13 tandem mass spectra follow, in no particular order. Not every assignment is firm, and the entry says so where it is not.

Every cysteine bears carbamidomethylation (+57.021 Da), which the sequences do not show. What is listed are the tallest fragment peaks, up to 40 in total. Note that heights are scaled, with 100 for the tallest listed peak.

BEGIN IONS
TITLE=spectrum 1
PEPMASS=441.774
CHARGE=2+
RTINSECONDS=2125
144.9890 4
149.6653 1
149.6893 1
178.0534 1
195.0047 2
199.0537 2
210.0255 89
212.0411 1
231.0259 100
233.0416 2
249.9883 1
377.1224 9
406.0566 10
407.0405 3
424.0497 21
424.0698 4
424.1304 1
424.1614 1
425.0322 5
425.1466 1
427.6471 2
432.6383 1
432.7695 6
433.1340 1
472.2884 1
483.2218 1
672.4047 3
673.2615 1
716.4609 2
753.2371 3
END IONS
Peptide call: LPAQNVLK
Assignment confidence: weak
Explained peaks: 432.77: parent-H2O^2, 672.40: y6

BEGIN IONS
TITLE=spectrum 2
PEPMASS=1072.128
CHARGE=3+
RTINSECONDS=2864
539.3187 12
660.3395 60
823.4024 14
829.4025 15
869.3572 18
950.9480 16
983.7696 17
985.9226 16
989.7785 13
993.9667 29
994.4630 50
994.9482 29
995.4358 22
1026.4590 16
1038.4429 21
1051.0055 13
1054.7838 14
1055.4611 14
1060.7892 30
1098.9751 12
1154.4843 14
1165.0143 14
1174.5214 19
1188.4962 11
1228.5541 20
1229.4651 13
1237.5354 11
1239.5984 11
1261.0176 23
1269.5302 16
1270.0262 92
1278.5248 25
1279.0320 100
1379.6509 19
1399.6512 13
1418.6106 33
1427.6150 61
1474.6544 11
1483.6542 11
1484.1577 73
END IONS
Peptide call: no reliable match

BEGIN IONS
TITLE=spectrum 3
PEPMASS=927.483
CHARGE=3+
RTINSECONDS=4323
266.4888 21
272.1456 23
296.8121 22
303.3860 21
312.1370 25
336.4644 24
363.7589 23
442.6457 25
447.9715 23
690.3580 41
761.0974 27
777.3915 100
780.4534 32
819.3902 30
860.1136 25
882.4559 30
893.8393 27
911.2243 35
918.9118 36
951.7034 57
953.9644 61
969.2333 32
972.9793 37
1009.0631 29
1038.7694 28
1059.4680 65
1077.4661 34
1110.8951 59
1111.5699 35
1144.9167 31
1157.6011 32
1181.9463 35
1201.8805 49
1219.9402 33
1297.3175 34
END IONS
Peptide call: no reliable match

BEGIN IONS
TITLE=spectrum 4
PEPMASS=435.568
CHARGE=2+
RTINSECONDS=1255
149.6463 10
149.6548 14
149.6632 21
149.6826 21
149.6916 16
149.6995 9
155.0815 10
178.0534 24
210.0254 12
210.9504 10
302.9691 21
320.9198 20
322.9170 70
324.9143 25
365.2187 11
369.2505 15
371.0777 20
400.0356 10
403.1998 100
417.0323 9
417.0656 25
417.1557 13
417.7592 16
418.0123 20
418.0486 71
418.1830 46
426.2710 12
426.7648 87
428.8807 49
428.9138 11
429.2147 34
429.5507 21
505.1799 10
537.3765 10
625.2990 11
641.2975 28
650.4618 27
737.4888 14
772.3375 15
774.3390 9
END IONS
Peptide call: no peptide assigned

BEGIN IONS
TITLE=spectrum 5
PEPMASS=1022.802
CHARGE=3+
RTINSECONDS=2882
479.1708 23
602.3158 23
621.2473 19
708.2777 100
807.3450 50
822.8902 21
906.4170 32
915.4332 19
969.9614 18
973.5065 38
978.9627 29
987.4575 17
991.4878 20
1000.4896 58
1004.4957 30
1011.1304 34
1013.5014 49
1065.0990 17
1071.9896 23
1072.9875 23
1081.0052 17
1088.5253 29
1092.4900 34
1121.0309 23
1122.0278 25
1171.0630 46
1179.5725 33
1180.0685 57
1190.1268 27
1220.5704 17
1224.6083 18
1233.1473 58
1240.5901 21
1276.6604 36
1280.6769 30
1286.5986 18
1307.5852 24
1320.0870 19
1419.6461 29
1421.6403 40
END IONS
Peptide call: unassigned

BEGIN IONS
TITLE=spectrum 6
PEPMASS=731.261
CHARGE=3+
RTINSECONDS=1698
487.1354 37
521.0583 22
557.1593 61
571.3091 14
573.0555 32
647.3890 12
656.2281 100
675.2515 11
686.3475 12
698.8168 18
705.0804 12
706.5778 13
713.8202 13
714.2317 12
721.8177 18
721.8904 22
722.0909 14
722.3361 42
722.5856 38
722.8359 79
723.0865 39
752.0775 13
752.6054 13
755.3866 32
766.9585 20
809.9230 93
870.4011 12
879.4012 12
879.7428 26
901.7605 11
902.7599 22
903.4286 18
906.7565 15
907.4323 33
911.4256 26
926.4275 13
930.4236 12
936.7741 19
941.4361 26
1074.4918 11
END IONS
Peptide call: none found

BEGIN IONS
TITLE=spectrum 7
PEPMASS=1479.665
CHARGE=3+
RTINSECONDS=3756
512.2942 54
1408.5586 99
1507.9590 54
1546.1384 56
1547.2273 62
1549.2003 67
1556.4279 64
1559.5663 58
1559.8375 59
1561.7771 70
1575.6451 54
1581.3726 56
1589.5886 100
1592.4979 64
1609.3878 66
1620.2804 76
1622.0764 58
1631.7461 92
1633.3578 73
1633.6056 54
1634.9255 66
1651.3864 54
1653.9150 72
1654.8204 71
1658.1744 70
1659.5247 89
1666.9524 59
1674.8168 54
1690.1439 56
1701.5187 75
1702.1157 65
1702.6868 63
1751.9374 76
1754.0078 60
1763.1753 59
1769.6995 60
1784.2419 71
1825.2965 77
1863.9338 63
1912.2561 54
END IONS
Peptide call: unidentified

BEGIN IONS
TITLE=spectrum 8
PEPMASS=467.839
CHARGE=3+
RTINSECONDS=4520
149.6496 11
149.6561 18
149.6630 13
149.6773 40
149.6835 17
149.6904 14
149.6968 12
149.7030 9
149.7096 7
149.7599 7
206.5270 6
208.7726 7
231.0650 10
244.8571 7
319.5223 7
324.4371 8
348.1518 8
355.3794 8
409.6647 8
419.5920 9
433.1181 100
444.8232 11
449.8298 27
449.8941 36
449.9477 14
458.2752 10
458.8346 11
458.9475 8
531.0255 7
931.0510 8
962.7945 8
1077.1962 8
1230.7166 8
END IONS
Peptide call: not identified

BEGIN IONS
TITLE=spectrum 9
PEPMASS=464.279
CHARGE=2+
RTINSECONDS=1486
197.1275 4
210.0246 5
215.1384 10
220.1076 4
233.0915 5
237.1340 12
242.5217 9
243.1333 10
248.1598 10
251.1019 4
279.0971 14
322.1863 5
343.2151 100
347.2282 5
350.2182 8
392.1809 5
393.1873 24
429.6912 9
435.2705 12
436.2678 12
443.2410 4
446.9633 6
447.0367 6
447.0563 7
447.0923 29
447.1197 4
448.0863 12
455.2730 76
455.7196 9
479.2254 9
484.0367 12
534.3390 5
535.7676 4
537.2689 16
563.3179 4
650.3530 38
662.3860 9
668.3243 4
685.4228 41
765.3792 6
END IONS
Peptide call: none found

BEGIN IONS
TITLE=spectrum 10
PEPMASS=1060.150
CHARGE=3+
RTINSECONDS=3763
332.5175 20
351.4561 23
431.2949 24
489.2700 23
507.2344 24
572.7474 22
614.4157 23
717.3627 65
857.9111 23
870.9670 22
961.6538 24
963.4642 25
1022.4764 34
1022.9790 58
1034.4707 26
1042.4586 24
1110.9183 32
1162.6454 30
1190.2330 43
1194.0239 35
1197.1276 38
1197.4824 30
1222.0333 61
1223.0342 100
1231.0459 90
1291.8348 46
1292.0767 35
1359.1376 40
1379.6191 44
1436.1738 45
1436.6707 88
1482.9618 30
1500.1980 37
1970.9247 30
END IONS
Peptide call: unidentified

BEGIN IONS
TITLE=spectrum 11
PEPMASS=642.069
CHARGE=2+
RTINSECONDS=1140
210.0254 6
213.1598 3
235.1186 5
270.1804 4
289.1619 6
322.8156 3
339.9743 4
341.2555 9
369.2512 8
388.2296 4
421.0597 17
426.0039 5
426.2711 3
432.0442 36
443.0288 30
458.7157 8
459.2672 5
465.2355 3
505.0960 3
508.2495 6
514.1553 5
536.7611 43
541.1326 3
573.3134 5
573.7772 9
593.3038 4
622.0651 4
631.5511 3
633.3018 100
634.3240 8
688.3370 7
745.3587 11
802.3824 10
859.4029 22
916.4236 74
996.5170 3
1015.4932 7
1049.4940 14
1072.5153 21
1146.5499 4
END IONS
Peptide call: no confident match

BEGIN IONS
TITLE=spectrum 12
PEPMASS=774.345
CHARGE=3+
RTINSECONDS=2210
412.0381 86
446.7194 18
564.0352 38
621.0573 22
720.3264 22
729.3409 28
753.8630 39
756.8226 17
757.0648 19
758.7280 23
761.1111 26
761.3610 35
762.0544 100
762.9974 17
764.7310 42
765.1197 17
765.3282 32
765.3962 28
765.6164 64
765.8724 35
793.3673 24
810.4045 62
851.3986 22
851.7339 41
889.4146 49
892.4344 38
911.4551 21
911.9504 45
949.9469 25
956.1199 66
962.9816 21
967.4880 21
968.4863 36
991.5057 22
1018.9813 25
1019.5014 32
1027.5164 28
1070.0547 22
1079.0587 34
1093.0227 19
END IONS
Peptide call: unidentified

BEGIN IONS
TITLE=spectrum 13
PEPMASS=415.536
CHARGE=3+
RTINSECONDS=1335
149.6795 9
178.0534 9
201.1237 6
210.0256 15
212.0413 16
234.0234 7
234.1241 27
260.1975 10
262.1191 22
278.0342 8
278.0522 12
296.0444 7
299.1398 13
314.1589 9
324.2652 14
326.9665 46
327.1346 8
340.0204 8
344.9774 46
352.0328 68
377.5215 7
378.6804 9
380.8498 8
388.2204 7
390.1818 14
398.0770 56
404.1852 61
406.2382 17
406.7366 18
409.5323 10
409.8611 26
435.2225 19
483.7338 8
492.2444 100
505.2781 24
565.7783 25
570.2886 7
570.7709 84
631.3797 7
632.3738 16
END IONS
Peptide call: NFNIEDHIDK
Assignment confidence: moderate
Explained peaks: 234.12: a2, 262.12: b2, 314.16: y5^2, 377.52: y9^3, 378.68: y6^2, 409.53: parent-H2O^3, 409.86: parent-NH3^3, 435.22: y7^2, 483.73: y8-NH3^2, 492.24: y8^2, 565.78: y9^2

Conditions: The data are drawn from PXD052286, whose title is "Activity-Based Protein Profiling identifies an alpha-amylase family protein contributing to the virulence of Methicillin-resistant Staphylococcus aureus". Source organism: Staphylococcus aureus. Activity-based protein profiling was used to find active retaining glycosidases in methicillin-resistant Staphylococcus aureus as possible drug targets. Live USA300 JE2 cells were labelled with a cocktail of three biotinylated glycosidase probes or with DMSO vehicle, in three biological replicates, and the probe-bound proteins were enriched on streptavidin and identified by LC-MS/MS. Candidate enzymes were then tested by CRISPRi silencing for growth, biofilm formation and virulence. Experimental condition: strain: USA300 JE2; material: cells; medium: tryptic soy agar with 100 mM MgCl2; time: 24 h growth; extract: streptavidin enrichment of probe-labelled proteins. Protein cleavage by trypsin. Fragmentation: CID; instrument: LTQ Orbitrap.